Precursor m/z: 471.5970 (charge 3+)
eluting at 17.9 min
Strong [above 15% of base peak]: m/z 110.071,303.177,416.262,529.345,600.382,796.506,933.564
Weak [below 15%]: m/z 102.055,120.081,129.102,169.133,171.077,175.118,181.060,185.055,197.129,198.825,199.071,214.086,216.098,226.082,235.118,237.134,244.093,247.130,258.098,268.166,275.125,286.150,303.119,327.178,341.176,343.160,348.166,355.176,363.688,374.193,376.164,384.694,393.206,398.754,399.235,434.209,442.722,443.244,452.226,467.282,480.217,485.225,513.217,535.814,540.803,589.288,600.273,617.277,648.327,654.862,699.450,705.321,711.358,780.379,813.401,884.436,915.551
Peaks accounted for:
  175.118 y_1 +R
  303.177 y_3 +GA
  416.262 y_4 +L
  529.345 y_5 +I
  600.382 y_6 +A
  699.450 y_7 +V
  796.506 y_8 +P
  398.754 y_8++
  933.564 y_9 +H
  467.282 y_9++
  535.814 y_10++ +H
  244.093 b_2 +NE
  343.160 b_3 +V
  480.217 b_4 +H
  617.277 b_5 +H
  813.401 b_7 +PV
  884.436 b_8 +A
  442.722 b_8++
  286.150 y_3-NH3
  399.235 y_4-NH3
  226.082 b_2-H2O
  434.209 b_8-NH3++
  216.098 a_2
  452.226 a_4
  169.133 internal PV-CO
  197.129 internal PV
  235.118 internal HP
  237.134 internal VH
  247.130 internal HH-CO
  268.166 internal PVA
  275.125 internal HH
  374.193 internal VHH
  102.055 immonium E
  110.071 immonium H
Likeliest peptide: NEVHHPVAILGAR
Posterior probability: 99%
Other contenders: nothing close
Chemical formula: C62H101N21O17
Theoretical neutral mass: 1411.7684 Da
Mass error: +0.5 ppm
Matched intensity: 79%
Protein's organism: Sordaria macrospora
Order taken from the database: N1-E2, G11-A12

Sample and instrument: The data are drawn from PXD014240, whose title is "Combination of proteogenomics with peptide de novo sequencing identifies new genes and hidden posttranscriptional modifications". Biological source: Sordaria macrospora. The sample: strain: R19027 (wild type); genotype: wild type; genome: PRJNA391581; material: mycelium; time: 7 days; medium: BMM liquid medium; method: trypsin digestion, pH 8. The proteins underwent trypsin digestion.